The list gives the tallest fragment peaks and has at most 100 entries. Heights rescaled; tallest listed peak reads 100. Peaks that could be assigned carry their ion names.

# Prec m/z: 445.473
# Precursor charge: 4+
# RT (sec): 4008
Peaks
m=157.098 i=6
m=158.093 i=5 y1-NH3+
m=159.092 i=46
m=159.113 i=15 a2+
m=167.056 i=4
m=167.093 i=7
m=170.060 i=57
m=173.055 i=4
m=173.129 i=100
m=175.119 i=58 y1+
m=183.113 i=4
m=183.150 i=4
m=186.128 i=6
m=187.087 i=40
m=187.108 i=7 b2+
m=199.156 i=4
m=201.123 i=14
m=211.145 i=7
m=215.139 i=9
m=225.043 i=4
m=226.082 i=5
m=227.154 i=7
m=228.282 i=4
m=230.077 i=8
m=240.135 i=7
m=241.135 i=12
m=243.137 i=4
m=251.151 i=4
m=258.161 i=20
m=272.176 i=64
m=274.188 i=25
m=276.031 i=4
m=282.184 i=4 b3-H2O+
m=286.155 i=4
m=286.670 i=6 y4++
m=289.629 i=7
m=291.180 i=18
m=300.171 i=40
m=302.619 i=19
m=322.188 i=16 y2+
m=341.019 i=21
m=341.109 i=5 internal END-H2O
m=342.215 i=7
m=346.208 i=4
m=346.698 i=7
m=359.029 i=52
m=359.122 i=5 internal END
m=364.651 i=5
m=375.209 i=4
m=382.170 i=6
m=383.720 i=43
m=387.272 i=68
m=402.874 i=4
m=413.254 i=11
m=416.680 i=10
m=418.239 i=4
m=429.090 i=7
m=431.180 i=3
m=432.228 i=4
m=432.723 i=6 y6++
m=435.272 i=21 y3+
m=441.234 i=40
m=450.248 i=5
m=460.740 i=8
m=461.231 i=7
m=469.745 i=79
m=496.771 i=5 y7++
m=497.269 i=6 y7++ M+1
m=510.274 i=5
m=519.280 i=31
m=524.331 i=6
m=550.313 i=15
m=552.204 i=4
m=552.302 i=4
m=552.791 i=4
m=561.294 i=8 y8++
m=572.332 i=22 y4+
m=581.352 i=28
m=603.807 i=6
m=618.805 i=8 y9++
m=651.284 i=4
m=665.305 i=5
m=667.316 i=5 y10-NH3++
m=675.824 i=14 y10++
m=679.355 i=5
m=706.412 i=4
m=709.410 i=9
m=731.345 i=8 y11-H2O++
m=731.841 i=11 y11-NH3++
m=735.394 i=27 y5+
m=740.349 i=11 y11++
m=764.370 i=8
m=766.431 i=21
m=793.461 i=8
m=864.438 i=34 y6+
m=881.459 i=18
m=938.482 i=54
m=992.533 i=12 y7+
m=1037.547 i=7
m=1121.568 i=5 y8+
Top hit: VSLENDEKEYHLFR
Assignment confidence: near certain
Modifications: none | Elemental formula: C79H119N21O26 | Bonds covered: 12 of 13 | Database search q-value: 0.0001 | Protein: 10 kDa heat shock protein, mitochondrial (A0A8R2ARM1) | Taxon: Bombyx mori

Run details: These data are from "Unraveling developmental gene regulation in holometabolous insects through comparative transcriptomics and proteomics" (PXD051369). The biological material was derived from Bombyx mori. Sample conditions: material: whole animal; time: egg, freshly laid (white); stage: egg. Proteins were proteolysed with trypsin. The mass spectrometer used was Orbitrap Exploris 480, with HCD as the fragmentation method.